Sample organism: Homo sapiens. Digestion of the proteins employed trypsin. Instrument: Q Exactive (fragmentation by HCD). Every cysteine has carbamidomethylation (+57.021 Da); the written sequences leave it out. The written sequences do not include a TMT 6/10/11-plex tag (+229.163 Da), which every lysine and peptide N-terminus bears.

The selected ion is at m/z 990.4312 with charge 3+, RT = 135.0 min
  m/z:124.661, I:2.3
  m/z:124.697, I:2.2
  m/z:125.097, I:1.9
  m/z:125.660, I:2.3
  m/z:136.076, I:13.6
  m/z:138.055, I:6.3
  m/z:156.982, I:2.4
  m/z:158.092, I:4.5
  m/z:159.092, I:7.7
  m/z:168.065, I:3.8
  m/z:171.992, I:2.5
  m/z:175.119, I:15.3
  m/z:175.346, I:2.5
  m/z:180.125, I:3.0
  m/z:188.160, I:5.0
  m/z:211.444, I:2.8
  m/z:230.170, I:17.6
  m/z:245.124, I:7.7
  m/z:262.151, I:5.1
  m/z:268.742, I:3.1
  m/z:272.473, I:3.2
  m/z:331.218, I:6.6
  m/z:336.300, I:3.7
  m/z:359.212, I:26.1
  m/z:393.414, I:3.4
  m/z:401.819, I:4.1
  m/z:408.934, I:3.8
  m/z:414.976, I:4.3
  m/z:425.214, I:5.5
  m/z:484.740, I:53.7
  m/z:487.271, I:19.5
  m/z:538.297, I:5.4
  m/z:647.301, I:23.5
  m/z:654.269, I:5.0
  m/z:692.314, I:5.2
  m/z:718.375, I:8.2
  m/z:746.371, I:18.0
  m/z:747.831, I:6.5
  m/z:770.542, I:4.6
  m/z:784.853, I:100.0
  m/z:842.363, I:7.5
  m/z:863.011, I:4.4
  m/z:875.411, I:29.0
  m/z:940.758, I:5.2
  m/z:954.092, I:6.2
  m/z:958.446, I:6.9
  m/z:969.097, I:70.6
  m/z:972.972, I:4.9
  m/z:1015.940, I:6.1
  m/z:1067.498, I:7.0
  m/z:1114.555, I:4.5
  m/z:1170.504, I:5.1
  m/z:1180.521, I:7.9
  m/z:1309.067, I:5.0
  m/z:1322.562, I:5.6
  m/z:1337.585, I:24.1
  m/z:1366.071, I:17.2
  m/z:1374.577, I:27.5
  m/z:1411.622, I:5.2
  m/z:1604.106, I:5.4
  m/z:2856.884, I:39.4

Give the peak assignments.
136.076 Y immonium, 158.092 y1-NH3, 159.092 W immonium, 175.119 y1, 230.170 cleaved tag, 245.124 y2-NH3, 262.151 y2, 331.218 a1, 359.212 b1, 425.214 y3, 484.740 y7++, 487.271 b2, 538.297 y4, 647.301 b3, 692.314 y10++, 718.375 a4, 746.371 b4, 747.831 y11-NH3++, 784.853 y12++, 842.363 y13++, 875.411 b5, 958.446 b6-CH4SO, 969.097 precursor-CH4SO+++, 1180.521 y9-NH3, 1337.585 b9-CH4SO

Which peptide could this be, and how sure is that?
EQCVEM[+15.9949]YTDGQWNDRNCLYSR
Confidence in the match: secure
Runners-up: nothing close